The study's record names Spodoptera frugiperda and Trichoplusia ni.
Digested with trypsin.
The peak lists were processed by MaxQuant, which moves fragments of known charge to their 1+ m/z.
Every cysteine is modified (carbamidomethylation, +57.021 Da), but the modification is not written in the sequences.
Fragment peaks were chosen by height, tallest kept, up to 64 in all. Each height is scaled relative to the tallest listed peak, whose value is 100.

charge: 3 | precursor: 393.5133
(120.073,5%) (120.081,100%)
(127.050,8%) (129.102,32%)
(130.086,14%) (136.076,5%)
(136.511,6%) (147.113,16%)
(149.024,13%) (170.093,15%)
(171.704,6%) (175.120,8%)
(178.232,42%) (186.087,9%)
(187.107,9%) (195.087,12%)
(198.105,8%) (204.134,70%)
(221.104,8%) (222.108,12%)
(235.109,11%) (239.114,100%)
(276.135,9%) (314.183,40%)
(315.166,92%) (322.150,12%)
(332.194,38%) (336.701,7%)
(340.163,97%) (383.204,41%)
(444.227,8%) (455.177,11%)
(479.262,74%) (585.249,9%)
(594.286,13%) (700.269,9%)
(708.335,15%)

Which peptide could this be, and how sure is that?
THTMGGDFQGK
Confidence in the match: 99%

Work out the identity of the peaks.
239.114 = b2, 120.081 = imm(F), 340.163 = b3, 315.166 = y3-NH3, 479.262 = y4, 204.134 = y2, 314.183 = y3-H2O, 332.194 = y3, 129.102 = y1-H2O, 147.113 = y1, 708.335 = y7, 130.086 = y1-NH3, 594.286 = y5, 322.150 = b3-H2O, 585.249 = b6, 700.269 = b7, 187.107 = y2-NH3, 186.087 = int. QG, 276.135 = int. FQ, 221.104 = b2-H2O